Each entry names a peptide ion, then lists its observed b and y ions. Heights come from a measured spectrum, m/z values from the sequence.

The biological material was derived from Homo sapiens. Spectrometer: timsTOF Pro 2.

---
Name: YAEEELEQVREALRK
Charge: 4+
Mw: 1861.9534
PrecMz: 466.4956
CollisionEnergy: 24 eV
peaks:
- [364.15, 46, "b(3)"]
- [386.74, 56, "y(6)²⁺"]
- [436.28, 42, "y(7)²⁺"]
- [493.19, 42, "b(4)"]
- [500.31, 40, "y(8)²⁺"]
- [564.83, 100, "y(9)²⁺"]
- [621.37, 36, "y(10)²⁺"]
- [622.24, 32, "b(5)"]
- [685.89, 39, "y(11)²⁺"]
- [750.41, 59, "y(12)²⁺"]
- [1091.49, 4, "b(9)"]

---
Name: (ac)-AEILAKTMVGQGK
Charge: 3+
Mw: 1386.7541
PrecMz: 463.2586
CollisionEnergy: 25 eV
peaks:
- [460.26, 19, "y(9)²⁺"]
- [500.28, 17, "b(9)²⁺"]
- [516.80, 47, "y(10)²⁺"]
- [573.34, 100, "y(11)²⁺"]
- [637.86, 93, "y(12)²⁺"]
- [919.50, 11, "y(9)"]
- [999.55, 16, "b(9)"]

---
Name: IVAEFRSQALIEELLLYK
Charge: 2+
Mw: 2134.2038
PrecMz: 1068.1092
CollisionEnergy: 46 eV
peaks:
- [803.44, 88, "b(7)"]
- [1115.62, 49, "b(10)"]
- [1357.75, 80, "b(12)"]
- [1419.81, 100, "y(12)"]
- [1599.87, 47, "b(14)"]

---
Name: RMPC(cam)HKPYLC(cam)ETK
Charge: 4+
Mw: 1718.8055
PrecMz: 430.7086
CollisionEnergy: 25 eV
peaks:
- [248.16, 71, "y(2)"]
- [385.20, 81, "b(3)"]
- [454.22, 75, "b(7)²⁺"]
- [535.75, 82, "b(8)²⁺"]
- [537.23, 100, "y(4)"]
- [545.23, 41, "b(4)"]
- [592.30, 55, "b(9)²⁺"]
- [650.32, 10, "y(5)"]
- [668.31, 59, "y(10)²⁺"]
- [682.29, 85, "b(5)"]
- [736.83, 49, "b(11)²⁺"]
- [810.39, 31, "b(6)"]
- [813.38, 31, "y(6)"]
- [910.43, 33, "y(7)"]
- [1038.53, 42, "y(8)"]

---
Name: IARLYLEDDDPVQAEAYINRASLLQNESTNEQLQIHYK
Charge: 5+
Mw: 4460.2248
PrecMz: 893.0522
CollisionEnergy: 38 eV
peaks:
- [309.19, 47, "b(5)²⁺"]
- [341.23, 32, "b(3)"]
- [365.73, 41, "b(6)²⁺"]
- [447.24, 44, "y(3)"]
- [454.31, 26, "b(4)"]
- [465.26, 49, "y(7)²⁺"]
- [487.77, 79, "b(8)²⁺"]
- [529.79, 45, "y(8)²⁺"]
- [545.28, 35, "b(9)²⁺"]
- [560.32, 28, "y(4)"]
- [602.80, 100, "b(10)²⁺"]
- [617.38, 58, "b(5)"]
- [637.33, 56, "y(10)²⁺"]
- [651.32, 91, "b(11)²⁺"]
- [688.38, 54, "y(5)"]
- [700.86, 58, "b(12)²⁺"]
- [730.46, 86, "b(6)"]
- [745.37, 53, "y(12)²⁺"]
- [764.89, 56, "b(13)²⁺"]
- [800.40, 47, "b(14)²⁺"]
- [801.46, 39, "y(6)"]
- [802.39, 56, "y(13)²⁺"]
- [859.50, 37, "b(7)"]
- [864.93, 61, "b(15)²⁺"]
- [866.42, 44, "y(14)²⁺"]
- [922.96, 45, "y(15)²⁺"]
- [929.52, 24, "y(7)"]
- [974.53, 31, "b(8)"]
- [979.50, 71, "y(16)²⁺"]
- [1023.02, 9, "y(17)²⁺"]
- [1058.54, 37, "y(18)²⁺"]
- [1058.56, 26, "y(8)"]
- [1089.56, 20, "b(9)"]
- [1172.61, 22, "y(9)"]
- [1173.59, 10, "b(20)²⁺"]
- [1204.58, 42, "b(10)"]
- [1273.65, 29, "y(10)"]
- [1309.17, 34, "b(23)²⁺"]
- [1331.68, 9, "y(22)²⁺"]
- [1360.69, 33, "y(11)"]
- [1367.20, 25, "y(23)²⁺"]
- [1400.71, 26, "b(12)"]
- [1489.73, 23, "y(12)"]
- [1603.77, 30, "y(13)"]